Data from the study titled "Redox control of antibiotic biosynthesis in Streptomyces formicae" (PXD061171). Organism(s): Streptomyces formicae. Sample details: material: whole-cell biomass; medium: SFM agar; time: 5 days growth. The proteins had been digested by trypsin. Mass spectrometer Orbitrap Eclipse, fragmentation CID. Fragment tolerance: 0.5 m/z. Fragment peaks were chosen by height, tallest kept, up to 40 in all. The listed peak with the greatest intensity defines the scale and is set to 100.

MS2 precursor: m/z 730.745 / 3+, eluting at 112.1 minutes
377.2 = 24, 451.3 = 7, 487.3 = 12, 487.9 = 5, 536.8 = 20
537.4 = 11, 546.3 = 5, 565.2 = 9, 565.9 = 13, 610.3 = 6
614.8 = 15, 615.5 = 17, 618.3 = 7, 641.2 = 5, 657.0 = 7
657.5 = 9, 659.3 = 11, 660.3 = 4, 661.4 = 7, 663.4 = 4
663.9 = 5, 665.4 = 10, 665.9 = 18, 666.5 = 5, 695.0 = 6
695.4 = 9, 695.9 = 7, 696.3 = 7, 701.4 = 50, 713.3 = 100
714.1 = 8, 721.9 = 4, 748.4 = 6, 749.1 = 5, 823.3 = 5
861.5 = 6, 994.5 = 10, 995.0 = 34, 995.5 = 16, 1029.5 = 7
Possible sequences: {"[+304.2071]-VASVIQAVGVTLDSEDVLA": "tentative, 60%"}
Measured neutral mass: 2189.213 Da
Fragment assignments:
m/z 546.3: y5
m/z 748.4: y7
m/z 861.5: y8
m/z 661.4: b4
m/z 487.3: b7^2+
m/z 536.8: b8^2+
m/z 565.2: b9^2+
m/z 614.8: b10^2+
m/z 665.9: b11^2+
m/z 721.9: b12^2+
m/z 995.0: b17^2+
m/z 713.3: b12-H2O^2+